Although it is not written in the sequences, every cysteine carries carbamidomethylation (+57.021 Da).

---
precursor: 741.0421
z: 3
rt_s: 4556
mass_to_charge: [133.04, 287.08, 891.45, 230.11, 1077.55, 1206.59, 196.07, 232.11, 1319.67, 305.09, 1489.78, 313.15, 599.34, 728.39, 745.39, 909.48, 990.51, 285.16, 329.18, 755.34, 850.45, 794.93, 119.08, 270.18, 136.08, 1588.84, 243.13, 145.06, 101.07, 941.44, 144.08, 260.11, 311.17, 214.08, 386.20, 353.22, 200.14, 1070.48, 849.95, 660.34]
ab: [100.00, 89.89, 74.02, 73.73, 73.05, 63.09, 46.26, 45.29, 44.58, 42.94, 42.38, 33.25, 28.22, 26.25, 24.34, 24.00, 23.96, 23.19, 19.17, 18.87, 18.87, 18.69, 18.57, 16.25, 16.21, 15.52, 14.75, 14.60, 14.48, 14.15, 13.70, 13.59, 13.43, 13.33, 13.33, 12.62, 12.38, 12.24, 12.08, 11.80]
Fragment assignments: 599.34 = y4; 728.39 = y5; 891.45 = y6; 990.51 = y7; 1077.55 = y8; 1206.59 = y9; 1319.67 = y10; 660.34 = y10^2; 1489.78 = y12; 745.39 = y12^2; 1588.84 = y13; 794.93 = y13^2; 909.48 = y15^2; 145.06 = b2; 305.09 = b3; 849.95 = y14-18^2; 850.45 = y14-17^2; 287.08 = b3-18; 230.11 = internal TQ; 232.11 = internal CV-28; 243.13 = internal LE; 260.11 = internal CV; 270.18 = internal VGL; 285.16 = internal QVG; 311.17 = internal VTQ-18; 329.18 = internal VTQ; 386.20 = internal TQVG; 101.07 = immonium Q; 133.04 = immonium C(cam); 136.08 = immonium Y
What it could be:
  GSCVTQVGLLESVYEMFR[Label:13C(6)15N(4)]K[Label:13C(6)15N(2)] | 99%
Chemical formula: C84[13C]12H155N19[15N]6O30S2
Monoisotopic mass: 2220.1038 Da
Explained intensity: 84%
Source protein: DNA-dependent protein kinase catalytic subunit (PRKDC, P78527)
Location: 1789-1807
Organism: Homo sapiens

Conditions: Sample organism: Homo sapiens. The sample: strain: HEK293T; material: nuclear extract pull-down; extract: mononucleosome pull-down, in-gel digest; bait: H2AK119ub1 mononucleosome and unmodified H2A mononucleosome mixed. Proteolytic enzyme: trypsin. Fragment spectra were generated by HCD and measured on Q Exactive.